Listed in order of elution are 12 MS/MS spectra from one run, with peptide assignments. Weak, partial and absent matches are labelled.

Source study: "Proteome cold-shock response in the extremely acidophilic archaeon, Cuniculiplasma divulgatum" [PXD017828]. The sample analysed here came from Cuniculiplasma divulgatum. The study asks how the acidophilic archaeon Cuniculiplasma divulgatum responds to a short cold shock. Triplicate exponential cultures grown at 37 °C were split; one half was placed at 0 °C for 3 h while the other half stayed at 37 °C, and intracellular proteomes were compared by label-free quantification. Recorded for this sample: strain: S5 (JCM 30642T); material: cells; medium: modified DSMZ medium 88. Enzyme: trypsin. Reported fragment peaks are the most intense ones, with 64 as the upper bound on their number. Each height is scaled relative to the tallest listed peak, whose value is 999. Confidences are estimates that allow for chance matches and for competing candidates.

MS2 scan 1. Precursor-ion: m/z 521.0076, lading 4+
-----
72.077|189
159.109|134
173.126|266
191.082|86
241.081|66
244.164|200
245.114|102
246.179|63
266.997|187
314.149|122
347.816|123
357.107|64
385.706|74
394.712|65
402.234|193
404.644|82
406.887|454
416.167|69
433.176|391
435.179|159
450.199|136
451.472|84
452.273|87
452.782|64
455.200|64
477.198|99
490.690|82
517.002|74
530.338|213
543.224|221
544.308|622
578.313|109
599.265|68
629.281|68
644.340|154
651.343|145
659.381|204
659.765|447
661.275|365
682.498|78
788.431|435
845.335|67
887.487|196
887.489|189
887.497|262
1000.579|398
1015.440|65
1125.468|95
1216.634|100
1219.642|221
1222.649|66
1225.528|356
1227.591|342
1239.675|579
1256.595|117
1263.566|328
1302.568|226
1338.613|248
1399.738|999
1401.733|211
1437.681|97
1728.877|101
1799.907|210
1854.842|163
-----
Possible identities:
  ILHHNTDQVELVGGQSAPK + a calcium ion in place of two protons (+37.947 Da) (site open) (confidence 0.30)
Fragment assignments:
| m/z | ion |
|---|---|
| 244.164 | y2+ |
| 402.234 | y4+ |
| 644.340 | y7+ |
| 1225.528 | b10+ |
| 1338.613 | b11+ |
| 1437.681 | b12+ |
| 1854.842 | y17+ |

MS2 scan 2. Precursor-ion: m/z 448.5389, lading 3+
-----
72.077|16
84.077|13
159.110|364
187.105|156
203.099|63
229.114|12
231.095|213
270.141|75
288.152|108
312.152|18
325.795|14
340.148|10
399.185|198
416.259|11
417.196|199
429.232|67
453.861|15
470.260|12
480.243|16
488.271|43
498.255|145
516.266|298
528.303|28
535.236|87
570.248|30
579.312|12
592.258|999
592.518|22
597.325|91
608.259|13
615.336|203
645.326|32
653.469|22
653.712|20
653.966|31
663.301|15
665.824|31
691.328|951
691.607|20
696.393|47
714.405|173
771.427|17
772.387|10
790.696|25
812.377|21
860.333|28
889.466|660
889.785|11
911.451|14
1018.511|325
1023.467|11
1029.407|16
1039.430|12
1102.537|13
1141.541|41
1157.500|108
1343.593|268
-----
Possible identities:
  SVTEVVVGDDTGK with a calcium ion in place of two protons (+37.947 Da); the site is not settled (confidence 0.90)
Protein: Single-stranded DNA-binding protein (CPM_0454, A0A1N5T734)
Residues: 41-53
Fragment assignments:
| m/z | ion |
|---|---|
| 187.105 | b2+ |
| 270.141 | b3-H2O+ |
| 288.152 | b3+ |
| 399.185 | b4-H2O+ |
| 417.196 | b4+ |
| 429.232 | int VTEV |
| 488.271 | a5+ |
| 498.255 | b5-H2O+ |
| 516.266 | b5+ |
| 570.248 | y11-H2O++ |
| 597.325 | b6-H2O+ |
| 615.336 | b6+ |
| 696.393 | b7-H2O+ |
| 714.405 | b7+ |
| 771.427 | b8+ |
| 1039.430 | b10+ |
| 1157.500 | y11+ |
| 1343.593 | prec+ |

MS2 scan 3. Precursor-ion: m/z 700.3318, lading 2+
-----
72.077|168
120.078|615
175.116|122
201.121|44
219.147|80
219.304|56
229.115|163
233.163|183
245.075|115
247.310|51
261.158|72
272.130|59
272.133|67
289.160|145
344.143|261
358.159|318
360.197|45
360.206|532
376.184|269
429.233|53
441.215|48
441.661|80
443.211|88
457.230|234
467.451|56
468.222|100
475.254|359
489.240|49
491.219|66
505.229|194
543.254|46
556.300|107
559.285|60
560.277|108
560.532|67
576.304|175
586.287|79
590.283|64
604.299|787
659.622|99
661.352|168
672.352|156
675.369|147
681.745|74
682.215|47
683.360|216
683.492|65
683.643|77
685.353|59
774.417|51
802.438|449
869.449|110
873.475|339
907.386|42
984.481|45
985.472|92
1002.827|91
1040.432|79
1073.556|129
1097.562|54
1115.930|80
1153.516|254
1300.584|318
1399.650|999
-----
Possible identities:
  VFLDEVVAEANR with a potassium ion in place of a proton (+37.956 Da); the site is not settled (confidence 0.90)
Protein: Nucleoid DNA-binding protein (CPM_1683, A0A1N5W8E4)
Residues: 28-39
Fragment assignments:
| m/z | ion |
|---|---|
| 120.078 | Imm-F |
| 175.116 | y1+ |
| 219.147 | a2+ |
| 272.133 | y2-NH3+ |
| 289.160 | y2+ |
| 344.143 | int DEV |
| 358.159 | int LDE |
| 360.197 | y3+ |
| 376.184 | int FLD |
| 443.211 | int DEVV |
| 457.230 | int LDEV |
| 475.254 | b4+ |
| 505.229 | int FLDE |
| 586.287 | b5-H2O+ |
| 604.299 | b5+ |
| 685.353 | b6-H2O+ |
| 802.438 | b7+ |
| 873.475 | b8+ |
| 907.386 | y8-H2O+ |
| 1040.432 | y9+ |
| 1153.516 | y10+ |
| 1300.584 | y11+ |
| 1399.650 | prec+ |

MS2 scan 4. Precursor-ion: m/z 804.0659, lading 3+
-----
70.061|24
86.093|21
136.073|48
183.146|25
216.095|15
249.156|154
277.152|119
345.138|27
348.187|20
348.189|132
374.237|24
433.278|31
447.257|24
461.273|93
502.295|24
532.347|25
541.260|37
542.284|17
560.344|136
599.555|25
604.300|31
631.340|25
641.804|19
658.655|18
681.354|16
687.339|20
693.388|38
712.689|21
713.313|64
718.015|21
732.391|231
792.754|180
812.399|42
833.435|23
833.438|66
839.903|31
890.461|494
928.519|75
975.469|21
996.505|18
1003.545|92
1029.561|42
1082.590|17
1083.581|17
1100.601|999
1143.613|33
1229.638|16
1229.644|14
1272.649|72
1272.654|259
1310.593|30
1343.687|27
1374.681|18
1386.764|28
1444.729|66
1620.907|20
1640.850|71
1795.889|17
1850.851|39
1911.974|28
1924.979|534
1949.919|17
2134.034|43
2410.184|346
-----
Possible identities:
  YLALVGDPVTNEPIGTTEQNLK with a potassium ion in place of a proton (+37.956 Da); the site is not settled (confidence 0.90)
Protein: Rubrerythrin (CPM_0888, A0A1N5UCG9)
Residues: 62-83
Fragment assignments:
| m/z | ion |
|---|---|
| 249.156 | a2+ |
| 277.152 | b2+ |
| 348.189 | b3+ |
| 374.237 | y3+ |
| 433.278 | a4+ |
| 461.273 | b4+ |
| 502.295 | y4+ |
| 532.347 | a5+ |
| 542.284 | y10-NH3++ |
| 560.344 | b5+ |
| 631.340 | y5+ |
| 732.391 | b7+ |
| 833.435 | y7+ |
| 839.903 | y15++ |
| 890.461 | y8+ |
| 928.519 | b9+ |
| 975.469 | y18++ |
| 1003.545 | y9+ |
| 1029.561 | b10+ |
| 1082.590 | y10-H2O+ |
| 1083.581 | y10-NH3+ |
| 1100.601 | y10+ |
| 1143.613 | b11+ |
| 1310.593 | b12+ |
| 1850.851 | y17+ |
| 1949.919 | y18+ |
| 2134.034 | y20+ |
| 2410.184 | prec+ |

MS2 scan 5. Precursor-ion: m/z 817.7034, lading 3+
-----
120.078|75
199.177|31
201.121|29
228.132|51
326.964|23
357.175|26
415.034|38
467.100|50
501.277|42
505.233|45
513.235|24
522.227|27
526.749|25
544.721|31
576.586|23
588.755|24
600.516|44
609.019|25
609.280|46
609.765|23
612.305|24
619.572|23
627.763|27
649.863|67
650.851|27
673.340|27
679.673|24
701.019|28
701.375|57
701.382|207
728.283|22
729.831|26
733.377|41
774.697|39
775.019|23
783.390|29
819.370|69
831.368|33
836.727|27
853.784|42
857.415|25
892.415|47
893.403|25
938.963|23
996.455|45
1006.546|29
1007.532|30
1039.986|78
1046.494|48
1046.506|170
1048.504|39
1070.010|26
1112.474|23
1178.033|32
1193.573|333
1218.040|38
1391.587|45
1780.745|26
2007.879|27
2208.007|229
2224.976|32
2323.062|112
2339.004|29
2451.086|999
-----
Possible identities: unknown

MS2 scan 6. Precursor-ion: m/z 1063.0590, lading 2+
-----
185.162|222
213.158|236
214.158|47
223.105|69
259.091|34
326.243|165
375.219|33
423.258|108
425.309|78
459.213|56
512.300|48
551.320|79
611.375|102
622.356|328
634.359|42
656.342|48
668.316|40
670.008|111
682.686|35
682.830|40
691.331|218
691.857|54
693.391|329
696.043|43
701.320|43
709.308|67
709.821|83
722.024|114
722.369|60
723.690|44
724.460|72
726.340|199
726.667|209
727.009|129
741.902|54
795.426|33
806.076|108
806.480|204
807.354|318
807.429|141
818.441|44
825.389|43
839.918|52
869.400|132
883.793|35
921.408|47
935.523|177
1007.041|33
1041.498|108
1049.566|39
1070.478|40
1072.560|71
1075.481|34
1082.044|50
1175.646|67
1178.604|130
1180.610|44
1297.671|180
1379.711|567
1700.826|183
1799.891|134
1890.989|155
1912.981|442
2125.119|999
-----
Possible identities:
  IVLVGEIGGSNEELAAQYIK plus a sodium ion in place of a proton (+21.982 Da), site not determined (confidence 0.90)
Protein: Succinate--CoA ligase [ADP-forming] subunit alpha (sucD, A0A1N5VFX6)
Residues: 204-223
Fragment assignments:
| m/z | ion |
|---|---|
| 185.162 | a2+ |
| 213.158 | b2+ |
| 326.243 | b3+ |
| 423.258 | y3+ |
| 425.309 | b4+ |
| 551.320 | y4+ |
| 611.375 | b6+ |
| 622.356 | y5+ |
| 693.391 | y6+ |
| 724.460 | b7+ |
| 806.480 | y7+ |
| 935.523 | y8+ |
| 1700.826 | y16+ |
| 1799.891 | y17+ |
| 1912.981 | y18+ |
| 2125.119 | prec+ |

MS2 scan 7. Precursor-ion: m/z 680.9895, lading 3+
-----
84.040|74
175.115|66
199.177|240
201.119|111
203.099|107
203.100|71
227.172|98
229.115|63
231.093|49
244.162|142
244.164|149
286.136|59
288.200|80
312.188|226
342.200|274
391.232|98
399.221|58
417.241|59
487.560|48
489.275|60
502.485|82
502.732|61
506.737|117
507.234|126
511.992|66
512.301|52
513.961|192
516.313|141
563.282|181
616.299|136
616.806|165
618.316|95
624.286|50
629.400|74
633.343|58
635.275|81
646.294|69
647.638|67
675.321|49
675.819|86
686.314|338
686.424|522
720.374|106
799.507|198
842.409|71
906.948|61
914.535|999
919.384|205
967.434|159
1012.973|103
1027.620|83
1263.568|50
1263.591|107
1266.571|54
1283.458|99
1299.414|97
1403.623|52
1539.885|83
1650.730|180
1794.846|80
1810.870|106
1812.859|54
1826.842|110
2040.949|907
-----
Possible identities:
  TEQGDLLQVLGASQGDFPK, carrying a calcium ion in place of two protons (+37.947 Da) at an undetermined site (confidence 0.30)
Fragment assignments:
| m/z | ion |
|---|---|
| 203.100 | a2+ |
| 244.164 | y2+ |
| 391.232 | y3+ |
| 563.282 | y5+ |
| 675.321 | prec-NH3+++ |
| 1263.591 | b12+ |
| 1650.730 | b16+ |
| 1810.870 | y17+ |
| 2040.949 | prec+ |

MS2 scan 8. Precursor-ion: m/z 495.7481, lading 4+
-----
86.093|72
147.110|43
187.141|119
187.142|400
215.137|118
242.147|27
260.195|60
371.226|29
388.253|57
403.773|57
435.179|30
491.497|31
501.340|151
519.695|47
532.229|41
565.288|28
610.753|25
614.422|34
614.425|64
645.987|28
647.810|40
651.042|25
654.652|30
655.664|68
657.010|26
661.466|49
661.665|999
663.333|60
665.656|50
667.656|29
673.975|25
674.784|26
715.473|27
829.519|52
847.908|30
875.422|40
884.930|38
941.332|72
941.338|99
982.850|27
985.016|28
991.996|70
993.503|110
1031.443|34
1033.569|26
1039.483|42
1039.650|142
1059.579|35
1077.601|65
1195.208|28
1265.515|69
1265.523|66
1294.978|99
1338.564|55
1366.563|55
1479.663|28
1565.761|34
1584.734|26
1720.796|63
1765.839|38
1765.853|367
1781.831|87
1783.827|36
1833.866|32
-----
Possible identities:
  TLAENAGMDPINTLIQLK with a calcium ion in place of two protons (+37.947 Da) (unlocalised) (confidence 0.90)
Protein: Thermosome subunit alpha (CPM_1359, A0A1N5VEY8)
Residues: 447-464
Fragment assignments:
| m/z | ion |
|---|---|
| 147.110 | y1+ |
| 187.142 | a2+ |
| 215.137 | b2+ |
| 260.195 | y2+ |
| 371.226 | y3-NH3+ |
| 388.253 | y3+ |
| 491.497 | prec-NH3++++ |
| 501.340 | y4+ |
| 614.422 | y5+ |
| 715.473 | y6+ |
| 829.519 | y7+ |
| 847.908 | y15++ |
| 941.332 | b9+ |
| 1039.650 | y9+ |
| 1265.515 | b12+ |
| 1338.564 | a13+ |
| 1366.563 | b13+ |
| 1479.663 | b14+ |
| 1565.761 | y14+ |
| 1720.796 | b16+ |
| 1765.853 | y16+ |
| 1833.866 | b17+ |

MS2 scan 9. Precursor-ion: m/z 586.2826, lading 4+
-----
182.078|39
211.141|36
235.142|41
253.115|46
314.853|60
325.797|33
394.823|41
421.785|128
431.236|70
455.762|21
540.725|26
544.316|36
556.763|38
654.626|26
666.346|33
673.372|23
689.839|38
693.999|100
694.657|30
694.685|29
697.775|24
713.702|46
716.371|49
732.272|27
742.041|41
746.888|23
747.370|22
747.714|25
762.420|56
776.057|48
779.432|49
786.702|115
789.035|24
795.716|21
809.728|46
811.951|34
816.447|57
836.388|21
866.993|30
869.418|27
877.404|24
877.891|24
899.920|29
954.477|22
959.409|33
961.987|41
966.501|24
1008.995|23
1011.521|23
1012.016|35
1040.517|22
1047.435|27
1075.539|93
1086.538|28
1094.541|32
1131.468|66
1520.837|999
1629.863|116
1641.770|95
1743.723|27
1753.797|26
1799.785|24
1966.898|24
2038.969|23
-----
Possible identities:
  VYINVPQDIMGSVTNEIQQR plus a potassium ion in place of a proton (+37.956 Da), site not determined (confidence 0.35)
Fragment assignments:
| m/z | ion |
|---|---|
| 235.142 | a2+ |
| 431.236 | y3+ |
| 544.316 | y4+ |
| 673.372 | y5+ |
| 877.404 | y15++ |
| 1040.517 | y18++ |
| 1753.797 | y15+ |
| 1966.898 | y17+ |

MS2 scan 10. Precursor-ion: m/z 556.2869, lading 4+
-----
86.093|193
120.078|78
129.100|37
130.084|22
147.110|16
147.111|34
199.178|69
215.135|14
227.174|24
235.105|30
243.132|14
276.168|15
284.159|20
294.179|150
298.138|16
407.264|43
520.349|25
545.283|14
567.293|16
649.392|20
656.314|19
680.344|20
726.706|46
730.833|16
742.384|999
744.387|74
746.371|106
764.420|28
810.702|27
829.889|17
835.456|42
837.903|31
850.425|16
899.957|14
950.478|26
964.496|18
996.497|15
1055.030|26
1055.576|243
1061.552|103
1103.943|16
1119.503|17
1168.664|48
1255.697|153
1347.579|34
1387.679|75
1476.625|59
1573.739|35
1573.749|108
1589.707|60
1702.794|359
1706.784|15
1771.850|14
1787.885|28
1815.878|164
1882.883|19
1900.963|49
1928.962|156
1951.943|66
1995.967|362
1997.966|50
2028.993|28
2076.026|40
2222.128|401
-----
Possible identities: no reliable match

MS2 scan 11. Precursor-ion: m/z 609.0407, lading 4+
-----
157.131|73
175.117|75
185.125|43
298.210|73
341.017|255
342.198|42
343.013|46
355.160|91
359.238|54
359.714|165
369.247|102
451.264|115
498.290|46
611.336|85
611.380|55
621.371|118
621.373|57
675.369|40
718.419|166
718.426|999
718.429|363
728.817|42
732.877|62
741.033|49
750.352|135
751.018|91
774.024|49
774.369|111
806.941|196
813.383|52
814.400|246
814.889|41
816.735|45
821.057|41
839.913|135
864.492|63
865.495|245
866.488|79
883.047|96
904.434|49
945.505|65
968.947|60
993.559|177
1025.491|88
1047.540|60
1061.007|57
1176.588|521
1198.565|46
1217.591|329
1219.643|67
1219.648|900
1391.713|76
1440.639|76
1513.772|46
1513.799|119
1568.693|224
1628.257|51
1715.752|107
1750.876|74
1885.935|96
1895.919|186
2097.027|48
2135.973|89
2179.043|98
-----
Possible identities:
  IALALEGSEYEPEQFPGLIYR with a calcium ion in place of two protons (+37.947 Da); the site is not settled (confidence 0.90)
Protein: TATA-box-binding protein (tbp, A0A1N5TCU6)
Residues: 27-47
Fragment assignments:
| m/z | ion |
|---|---|
| 157.131 | a2+ |
| 175.117 | y1+ |
| 185.125 | b2+ |
| 298.210 | b3+ |
| 355.160 | int PEQ |
| 359.714 | y6++ |
| 369.247 | b4+ |
| 451.264 | y3+ |
| 611.380 | b6+ |
| 621.371 | y5+ |
| 718.426 | y6+ |
| 865.495 | y7+ |
| 993.559 | y8+ |
| 1047.540 | b10+ |
| 1219.648 | y10+ |
| 1440.639 | b13+ |
| 1568.693 | b14+ |
| 1715.752 | b15+ |
| 2135.973 | y18+ |

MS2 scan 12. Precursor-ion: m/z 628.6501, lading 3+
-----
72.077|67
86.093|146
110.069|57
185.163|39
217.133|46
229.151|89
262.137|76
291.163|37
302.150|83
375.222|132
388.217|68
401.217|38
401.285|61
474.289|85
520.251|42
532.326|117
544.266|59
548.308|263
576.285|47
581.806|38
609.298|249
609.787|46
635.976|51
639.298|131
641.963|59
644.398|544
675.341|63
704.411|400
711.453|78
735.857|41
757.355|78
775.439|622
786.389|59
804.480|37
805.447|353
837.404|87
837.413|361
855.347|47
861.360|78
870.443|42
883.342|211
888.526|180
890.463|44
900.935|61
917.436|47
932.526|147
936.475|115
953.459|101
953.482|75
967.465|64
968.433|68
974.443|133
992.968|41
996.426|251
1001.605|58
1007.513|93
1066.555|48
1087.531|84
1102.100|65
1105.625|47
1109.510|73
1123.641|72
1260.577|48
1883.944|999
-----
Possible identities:
  SGGSVNETELIMGLVIDK plus a sodium ion in place of a proton (+21.982 Da), site not determined (confidence 0.40)
Fragment assignments:
| m/z | ion |
|---|---|
| 262.137 | y2+ |
| 375.222 | y3+ |
| 388.217 | y7++ |
| 474.289 | y4+ |
| 644.398 | y6+ |
| 775.439 | y7+ |
| 855.347 | a9+ |
| 870.443 | y16++ |
| 883.342 | b9+ |
| 888.526 | y8+ |
| 968.433 | a10+ |
| 996.426 | b10+ |
| 1001.605 | y9+ |
| 1109.510 | b11+ |
| 1883.944 | prec+ |